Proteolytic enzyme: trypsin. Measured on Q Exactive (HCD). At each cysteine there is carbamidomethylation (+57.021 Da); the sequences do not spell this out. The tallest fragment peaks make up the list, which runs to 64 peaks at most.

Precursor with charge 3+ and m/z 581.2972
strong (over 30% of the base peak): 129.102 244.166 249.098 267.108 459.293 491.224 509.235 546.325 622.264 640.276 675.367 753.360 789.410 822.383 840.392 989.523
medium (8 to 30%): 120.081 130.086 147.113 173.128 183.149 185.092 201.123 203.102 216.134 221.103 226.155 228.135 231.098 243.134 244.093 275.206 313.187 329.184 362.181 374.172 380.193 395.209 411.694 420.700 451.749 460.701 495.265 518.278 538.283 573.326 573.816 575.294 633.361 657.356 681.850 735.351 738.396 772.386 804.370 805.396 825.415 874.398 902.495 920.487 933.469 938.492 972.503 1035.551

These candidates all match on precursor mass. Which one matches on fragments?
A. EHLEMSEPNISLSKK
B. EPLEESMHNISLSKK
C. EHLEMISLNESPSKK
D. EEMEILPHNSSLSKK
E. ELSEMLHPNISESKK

(C)

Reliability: 99%
Assignments: y1-H2O (129.102); y1-NH3 (130.086); y1 (147.113); internal-IS-CO (173.128); internal-SP (185.092); internal-IS (201.123); internal-SK (216.134); internal-LN (228.135); internal-LE (243.134); internal-NE (244.093); b2-H2O (249.098); b2 (267.108); y2 (275.206); internal-PSK (313.187); y6-H2O++ (329.184); b3-H2O (362.181); internal-LEM (374.172); b3 (380.193); y7++ (395.209); b7-H2O++ (411.694); b7++ (420.700); y8++ (451.749); y4 (459.293); b4-H2O (491.224); y9++ (495.265); b4 (509.235); y14+++ (538.283); y5 (546.325); prec-H2O+++ (575.294); b5-H2O (622.264); b5 (640.276); y6-H2O (657.356); y6 (675.367); y12++ (681.850); b6-H2O (735.351); y13++ (738.396); b6 (753.360); y7-NH3 (772.386); y7 (789.410); b7-H2O (822.383); b7 (840.392); y8 (902.495); y9-NH3 (972.503); y9 (989.523)